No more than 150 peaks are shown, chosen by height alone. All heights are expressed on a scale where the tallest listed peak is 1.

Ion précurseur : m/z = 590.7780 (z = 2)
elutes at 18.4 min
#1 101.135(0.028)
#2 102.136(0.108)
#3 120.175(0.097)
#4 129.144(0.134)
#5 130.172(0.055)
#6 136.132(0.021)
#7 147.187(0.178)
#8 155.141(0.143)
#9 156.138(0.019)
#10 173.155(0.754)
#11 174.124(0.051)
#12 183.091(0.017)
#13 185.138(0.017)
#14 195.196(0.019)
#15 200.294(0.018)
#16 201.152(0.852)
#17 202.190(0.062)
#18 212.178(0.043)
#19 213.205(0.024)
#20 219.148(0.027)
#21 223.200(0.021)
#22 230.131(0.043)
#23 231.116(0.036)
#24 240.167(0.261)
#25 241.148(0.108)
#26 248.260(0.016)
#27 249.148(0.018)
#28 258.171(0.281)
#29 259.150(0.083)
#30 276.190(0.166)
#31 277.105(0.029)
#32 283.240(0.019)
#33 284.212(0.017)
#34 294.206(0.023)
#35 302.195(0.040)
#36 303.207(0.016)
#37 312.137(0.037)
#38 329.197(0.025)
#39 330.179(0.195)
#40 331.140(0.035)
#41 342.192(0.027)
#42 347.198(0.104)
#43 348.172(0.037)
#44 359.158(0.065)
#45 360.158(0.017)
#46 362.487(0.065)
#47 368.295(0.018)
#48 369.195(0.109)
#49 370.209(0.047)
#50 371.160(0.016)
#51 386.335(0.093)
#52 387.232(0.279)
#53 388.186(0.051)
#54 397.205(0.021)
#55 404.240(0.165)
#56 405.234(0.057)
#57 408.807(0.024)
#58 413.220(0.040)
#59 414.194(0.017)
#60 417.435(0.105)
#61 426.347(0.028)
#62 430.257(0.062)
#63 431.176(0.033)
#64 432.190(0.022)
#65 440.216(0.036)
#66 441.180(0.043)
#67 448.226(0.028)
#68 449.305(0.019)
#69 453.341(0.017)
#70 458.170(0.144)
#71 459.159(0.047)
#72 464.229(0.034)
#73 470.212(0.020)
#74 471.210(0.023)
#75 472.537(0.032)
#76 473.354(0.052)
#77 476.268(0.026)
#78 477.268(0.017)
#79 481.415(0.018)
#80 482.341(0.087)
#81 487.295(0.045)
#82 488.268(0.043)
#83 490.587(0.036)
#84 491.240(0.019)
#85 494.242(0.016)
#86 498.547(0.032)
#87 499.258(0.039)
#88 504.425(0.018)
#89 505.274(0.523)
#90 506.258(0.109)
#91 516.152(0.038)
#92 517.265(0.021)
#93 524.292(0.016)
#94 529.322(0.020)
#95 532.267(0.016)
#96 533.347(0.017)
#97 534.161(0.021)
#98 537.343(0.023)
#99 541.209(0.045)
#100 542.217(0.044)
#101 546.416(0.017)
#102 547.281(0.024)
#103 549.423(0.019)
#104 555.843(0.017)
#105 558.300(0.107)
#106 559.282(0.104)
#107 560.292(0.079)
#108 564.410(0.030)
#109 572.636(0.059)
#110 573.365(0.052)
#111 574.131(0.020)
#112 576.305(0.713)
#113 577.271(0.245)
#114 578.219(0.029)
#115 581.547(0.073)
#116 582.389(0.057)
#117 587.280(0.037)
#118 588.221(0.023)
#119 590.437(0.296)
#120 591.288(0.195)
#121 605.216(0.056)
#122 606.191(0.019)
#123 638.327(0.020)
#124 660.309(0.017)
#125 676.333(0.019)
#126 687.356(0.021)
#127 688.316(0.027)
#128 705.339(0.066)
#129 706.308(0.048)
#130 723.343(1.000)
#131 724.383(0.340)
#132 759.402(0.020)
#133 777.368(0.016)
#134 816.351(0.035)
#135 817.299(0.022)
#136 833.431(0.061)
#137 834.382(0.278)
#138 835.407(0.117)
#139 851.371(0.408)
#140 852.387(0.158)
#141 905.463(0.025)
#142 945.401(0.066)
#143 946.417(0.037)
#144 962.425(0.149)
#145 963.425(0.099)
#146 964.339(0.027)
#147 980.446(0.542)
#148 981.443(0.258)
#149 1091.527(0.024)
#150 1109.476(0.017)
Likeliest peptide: AEEQFATQEK (prob. 60%); else something unlisted (prob. 40%)
Observed mass: 1179.541 Da
Assignments: 576.305 y5; 559.282 y5-NH3; 833.431 y7-H2O; 588.221 b5-NH3

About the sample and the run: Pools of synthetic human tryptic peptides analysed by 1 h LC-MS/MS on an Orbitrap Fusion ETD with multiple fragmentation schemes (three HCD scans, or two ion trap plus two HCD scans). The data were collected using HCD fragmentation. Material: synthetic peptides.